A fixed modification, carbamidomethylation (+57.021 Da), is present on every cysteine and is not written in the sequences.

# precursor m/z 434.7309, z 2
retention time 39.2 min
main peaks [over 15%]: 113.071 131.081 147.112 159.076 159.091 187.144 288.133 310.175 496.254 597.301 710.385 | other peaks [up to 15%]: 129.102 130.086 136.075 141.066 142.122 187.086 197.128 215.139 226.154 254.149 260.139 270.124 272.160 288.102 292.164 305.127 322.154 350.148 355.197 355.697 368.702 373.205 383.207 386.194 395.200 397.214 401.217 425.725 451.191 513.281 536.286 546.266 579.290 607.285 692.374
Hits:
1. GTITWYK (0.99)
Molecular formula: C42H61N9O11
Monoisotopic mass: 867.4491 Da
Precursor mass error: -2.1 ppm
Backbone bonds with an ion: 5 of 6
Protein's organism: Homo sapiens
Order not shown by the fragments: G1-T2
Assigned peaks: y1 = 147.112; y2 = 310.175; y3 = 496.254; y4 = 597.301; y5 = 710.385; y5^2 = 355.697; b2 = 159.076; b3 = 272.160; b4 = 373.205; y1-H2O = 129.102; y1-NH3 = 130.086; y2-H2O = 292.164; y4-H2O = 579.290; y5-H2O = 692.374; y6-H2O^2 = 397.214; b2-H2O = 141.066; b3-H2O = 254.149; b4-H2O = 355.197; a2 = 131.081; parent-H2O^2 = 425.725; internal-TI-CO = 187.144; internal-TI-H2O = 197.128; internal-TI = 215.139; internal-TW-CO = 260.139; internal-TW-H2O = 270.124; internal-TW = 288.133; internal-WY-CO = 322.154; internal-WY = 350.148; internal-ITW-H2O = 383.207; internal-ITW = 401.217; Imm-Y = 136.075; Imm-W = 159.091

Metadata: In terms of species, the sample is from Homo sapiens. Protease used: trypsin. Fragmentation type: HCD.